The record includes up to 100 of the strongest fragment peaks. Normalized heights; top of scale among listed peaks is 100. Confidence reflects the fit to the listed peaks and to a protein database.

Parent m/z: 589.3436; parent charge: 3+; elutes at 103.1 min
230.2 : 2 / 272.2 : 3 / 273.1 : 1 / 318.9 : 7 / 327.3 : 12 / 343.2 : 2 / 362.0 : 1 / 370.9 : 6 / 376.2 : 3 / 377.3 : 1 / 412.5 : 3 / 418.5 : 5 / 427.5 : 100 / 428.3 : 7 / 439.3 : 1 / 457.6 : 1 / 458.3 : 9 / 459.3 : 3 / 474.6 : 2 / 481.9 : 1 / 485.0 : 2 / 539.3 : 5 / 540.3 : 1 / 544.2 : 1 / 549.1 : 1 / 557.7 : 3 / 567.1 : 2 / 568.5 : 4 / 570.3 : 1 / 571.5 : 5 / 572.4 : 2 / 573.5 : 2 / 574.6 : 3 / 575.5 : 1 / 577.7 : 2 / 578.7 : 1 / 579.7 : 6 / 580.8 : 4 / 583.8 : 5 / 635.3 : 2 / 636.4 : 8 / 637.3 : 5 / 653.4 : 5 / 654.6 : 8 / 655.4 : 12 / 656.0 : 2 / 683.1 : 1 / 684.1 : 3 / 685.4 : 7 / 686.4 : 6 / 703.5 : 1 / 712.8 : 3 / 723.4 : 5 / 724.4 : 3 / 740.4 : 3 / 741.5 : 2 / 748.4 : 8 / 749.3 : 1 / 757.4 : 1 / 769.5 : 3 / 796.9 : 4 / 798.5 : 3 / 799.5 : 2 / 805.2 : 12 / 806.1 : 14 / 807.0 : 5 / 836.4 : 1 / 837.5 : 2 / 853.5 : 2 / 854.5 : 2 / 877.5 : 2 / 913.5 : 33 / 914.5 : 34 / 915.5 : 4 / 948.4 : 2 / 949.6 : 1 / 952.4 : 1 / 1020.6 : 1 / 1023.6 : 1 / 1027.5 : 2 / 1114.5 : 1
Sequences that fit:
- (+229.16)-IDLNLDISPQRPR - very high, 99%
Molecular formula: C74[13C]4H133N22[15N]O23 | Monoisotopic mass: 1765.0049 Da | Precursor mass error: +2.3 ppm | Share of listed intensity explained: 50% | Cleavages seen: 7 of 12 | Taxon: Homo sapiens
Annotation: 427.5 [y7++], 913.5 [b6+], 655.4 [y11++], 327.3 [y5++], 458.3 [b2+], 636.4 [y5-NH3+], 685.4 [b4+], 370.9 [y6++], 653.4 [y5+], 723.4 [y6-NH3+], 539.3 [y4-NH3+], 272.2 [y2+], 459.3 [b2+ isotope], 798.5 [b5+], 740.4 [y6+], 741.5 [y6+ isotope], 799.5 [b5+ isotope], 540.3 [y4-NH3+ isotope]

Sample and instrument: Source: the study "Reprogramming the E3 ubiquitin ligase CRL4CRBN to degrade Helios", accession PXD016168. The biological material was derived from Homo sapiens. Sample details: run type: fraction series; strain: Jurkat; material: cells; health: T-cell acute lymphoblastic leukemia cell line; time: 4 hours; tmt channels: vehicle (DMSO) x3, ALV1 1 µM, ALV2 1 µM; fraction: 2. Digestion of the proteins employed trypsin. The peptide ions were fragmented by CID; the mass spectrometer was Orbitrap Fusion Lumos. Expect fragment mass errors of up to 0.5 m/z.